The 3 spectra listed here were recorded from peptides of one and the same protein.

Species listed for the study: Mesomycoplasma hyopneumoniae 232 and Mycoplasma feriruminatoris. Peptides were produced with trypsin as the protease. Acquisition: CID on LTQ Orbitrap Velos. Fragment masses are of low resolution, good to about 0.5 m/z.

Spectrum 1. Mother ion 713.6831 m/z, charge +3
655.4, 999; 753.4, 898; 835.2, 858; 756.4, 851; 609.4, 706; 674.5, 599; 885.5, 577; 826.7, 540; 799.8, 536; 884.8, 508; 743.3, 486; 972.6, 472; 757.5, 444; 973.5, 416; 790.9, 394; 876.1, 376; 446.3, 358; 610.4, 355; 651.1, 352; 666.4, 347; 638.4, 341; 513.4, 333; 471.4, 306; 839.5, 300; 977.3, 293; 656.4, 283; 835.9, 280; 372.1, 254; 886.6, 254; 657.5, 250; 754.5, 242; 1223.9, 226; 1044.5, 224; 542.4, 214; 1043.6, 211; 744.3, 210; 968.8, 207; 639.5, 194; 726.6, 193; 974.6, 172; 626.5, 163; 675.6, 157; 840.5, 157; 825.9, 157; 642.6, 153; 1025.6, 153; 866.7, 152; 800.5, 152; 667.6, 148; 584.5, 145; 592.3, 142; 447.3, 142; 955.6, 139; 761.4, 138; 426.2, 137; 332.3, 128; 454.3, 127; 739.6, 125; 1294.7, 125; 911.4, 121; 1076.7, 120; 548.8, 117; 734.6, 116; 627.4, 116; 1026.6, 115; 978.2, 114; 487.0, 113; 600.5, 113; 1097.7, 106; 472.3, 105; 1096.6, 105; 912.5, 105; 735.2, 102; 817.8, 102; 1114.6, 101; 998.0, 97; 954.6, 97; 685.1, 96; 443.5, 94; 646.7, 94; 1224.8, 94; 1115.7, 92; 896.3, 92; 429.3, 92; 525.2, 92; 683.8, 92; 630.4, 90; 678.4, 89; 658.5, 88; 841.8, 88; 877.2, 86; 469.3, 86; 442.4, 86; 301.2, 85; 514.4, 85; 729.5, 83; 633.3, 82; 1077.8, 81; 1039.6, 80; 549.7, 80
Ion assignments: 301.2 b(3) | 332.3 y(3) | 372.1 b(4) | 429.3 y(4)-17 | 443.5 y(7)^2 | 446.3 y(4) | 447.3 y(4)+i | 454.3 b(5)-17 | 471.4 b(5) | 472.3 b(5)+i | 487.0 y(8)^2 | 513.4 b(11)^2 | 542.4 b(6) | 548.8 b(12)^2 or y(10)-18^2 | 584.5 b(13)^2 or y(11)-18^2 | 592.3 y(5)-17 | 609.4 y(5) | 610.4 y(5)+i | 638.4 b(7)-17 | 651.1 y(12)^2 | 655.4 b(7) | 656.4 b(7)+i | 743.3 y(14)^2 | 756.4 y(6) | 757.5 y(6)+i | 799.8 y(15)^2 | 835.2 y(16)^2 | 839.5 b(9) | 840.5 b(9)+i | 884.8 y(17)^2 | 885.5 y(7) | 886.6 y(7)+i | 954.6 b(10) | 972.6 y(8) | 977.3 y(19)^2 | 1025.6 b(11) | 1026.6 b(11)+i | 1043.6 y(9) | 1096.6 b(12) | 1114.6 y(10)
Proposed sequence: GENAVAIAIDAAASEFYNGQK
Confidence in the match: high
Alternatives: n/a

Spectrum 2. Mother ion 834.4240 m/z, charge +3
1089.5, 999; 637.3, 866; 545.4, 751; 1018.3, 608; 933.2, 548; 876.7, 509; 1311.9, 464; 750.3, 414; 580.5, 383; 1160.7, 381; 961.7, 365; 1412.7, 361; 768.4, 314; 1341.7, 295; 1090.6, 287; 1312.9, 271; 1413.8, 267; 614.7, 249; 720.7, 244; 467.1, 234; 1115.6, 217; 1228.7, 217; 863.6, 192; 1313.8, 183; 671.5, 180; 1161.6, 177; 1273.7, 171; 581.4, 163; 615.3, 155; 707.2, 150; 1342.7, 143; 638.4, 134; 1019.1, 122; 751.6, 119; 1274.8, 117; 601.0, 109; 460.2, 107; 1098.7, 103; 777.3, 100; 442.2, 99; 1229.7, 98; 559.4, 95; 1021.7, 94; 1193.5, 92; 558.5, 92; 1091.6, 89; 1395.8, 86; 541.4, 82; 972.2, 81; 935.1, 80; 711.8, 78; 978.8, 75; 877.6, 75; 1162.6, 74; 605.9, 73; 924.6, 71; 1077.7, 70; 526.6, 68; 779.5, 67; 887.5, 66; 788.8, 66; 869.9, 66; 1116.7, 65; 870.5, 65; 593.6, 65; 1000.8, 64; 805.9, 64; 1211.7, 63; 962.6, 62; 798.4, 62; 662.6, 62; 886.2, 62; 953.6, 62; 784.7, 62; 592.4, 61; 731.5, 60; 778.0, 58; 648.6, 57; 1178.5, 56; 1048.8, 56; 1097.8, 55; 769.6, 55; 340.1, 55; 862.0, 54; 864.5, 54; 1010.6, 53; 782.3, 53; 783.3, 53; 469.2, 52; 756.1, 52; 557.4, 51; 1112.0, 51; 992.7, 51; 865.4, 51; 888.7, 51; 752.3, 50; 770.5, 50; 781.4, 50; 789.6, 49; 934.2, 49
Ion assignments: 442.2 b(5)-18 | 460.2 b(5) | 467.1 y(3) | 541.4 b(6)-18 | 545.4 y(9)^2 | 558.5 b(11)^2 | 559.4 b(6) | 580.5 y(4) | 581.4 y(4)+i | 614.7 b(12)^2 | 637.3 y(5) | 638.4 y(5)+i | 671.5 b(13)^2 | 707.2 b(14)^2 | 750.3 y(6) | 863.6 y(7) | 864.5 y(7)+i | 870.5 b(9)-17 | 876.7 b(17)^2 | 887.5 b(9) | 933.2 b(18)^2 | 961.7 b(19)^2 | 972.2 y(17)^2 | 992.7 y(8) | 1018.3 b(20)^2 | 1021.7 y(18)^2 | 1089.5 y(9) | 1090.6 y(9)+i | 1115.6 b(11) | 1116.7 b(11)+i | 1160.7 y(10) | 1161.6 y(10)+i | 1228.7 b(12) | 1229.7 b(12)+i | 1273.7 y(11) | 1274.8 y(11)+i | 1341.7 b(13) | 1342.7 b(13)+i | 1412.7 b(14) | 1413.8 b(14)+i
Proposed sequence: GVMTAVDNVNNIIAPEIIGLC[+57.0215]C[+57.0215]K
Confidence in the match: high
Alternatives: n/a

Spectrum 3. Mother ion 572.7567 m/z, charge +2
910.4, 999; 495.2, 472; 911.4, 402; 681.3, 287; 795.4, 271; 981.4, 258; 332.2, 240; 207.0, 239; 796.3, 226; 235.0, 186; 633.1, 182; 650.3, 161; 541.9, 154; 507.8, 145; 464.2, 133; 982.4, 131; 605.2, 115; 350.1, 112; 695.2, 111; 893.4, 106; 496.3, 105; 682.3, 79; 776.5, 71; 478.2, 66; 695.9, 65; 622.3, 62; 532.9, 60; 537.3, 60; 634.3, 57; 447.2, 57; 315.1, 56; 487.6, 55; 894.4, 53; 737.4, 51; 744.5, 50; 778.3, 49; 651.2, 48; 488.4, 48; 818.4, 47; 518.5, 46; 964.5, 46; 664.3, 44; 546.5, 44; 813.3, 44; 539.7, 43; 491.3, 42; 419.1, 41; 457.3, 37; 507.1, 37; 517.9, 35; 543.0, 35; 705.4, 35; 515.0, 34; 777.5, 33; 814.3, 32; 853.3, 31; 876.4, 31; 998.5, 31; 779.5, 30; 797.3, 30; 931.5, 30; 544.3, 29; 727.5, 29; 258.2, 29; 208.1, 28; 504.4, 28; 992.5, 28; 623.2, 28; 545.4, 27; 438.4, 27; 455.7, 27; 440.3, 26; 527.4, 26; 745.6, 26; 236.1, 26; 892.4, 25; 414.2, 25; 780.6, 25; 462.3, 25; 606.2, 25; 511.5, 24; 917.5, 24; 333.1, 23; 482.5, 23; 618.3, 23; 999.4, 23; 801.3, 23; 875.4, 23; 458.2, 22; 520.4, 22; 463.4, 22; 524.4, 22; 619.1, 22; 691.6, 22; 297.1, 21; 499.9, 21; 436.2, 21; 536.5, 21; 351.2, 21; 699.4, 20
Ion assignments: 207.0 a(2) | 235.0 b(2) | 315.1 y(3)-17 | 332.2 y(3) | 350.1 b(3) | 351.2 b(3)+i | 464.2 b(4) | 478.2 y(4)-17 | 495.2 y(4) | 496.3 y(4)+i | 650.3 b(5) | 651.2 b(5)+i | 664.3 y(5)-17 | 681.3 y(5) | 682.3 y(5)+i | 778.3 y(6)-17 | 779.5 y(6)-17+i | 795.4 y(6) | 813.3 b(6) | 853.3 b(7)-17 | 892.4 y(7)-18 | 893.4 y(7)-17 | 894.4 y(7)-17+i | 910.4 y(7) | 911.4 y(7)+i | 981.4 y(8) | 982.4 y(8)+i | 998.5 b(8) | 999.4 b(8)+i
Proposed sequence: YADNWYGQK
Confidence in the match: high
Alternatives: n/a

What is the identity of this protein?
Enolase (eno, Q601S2, Mesomycoplasma hyopneumoniae).

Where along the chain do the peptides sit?
YADNWYGQK (58-66), GVMTAVDNVNNIIAPEIIGLCCK (67-89), GENAVAIAIDAAASEFYNGQK (241-261).

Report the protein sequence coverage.
Covered residues: 53/452 (12%).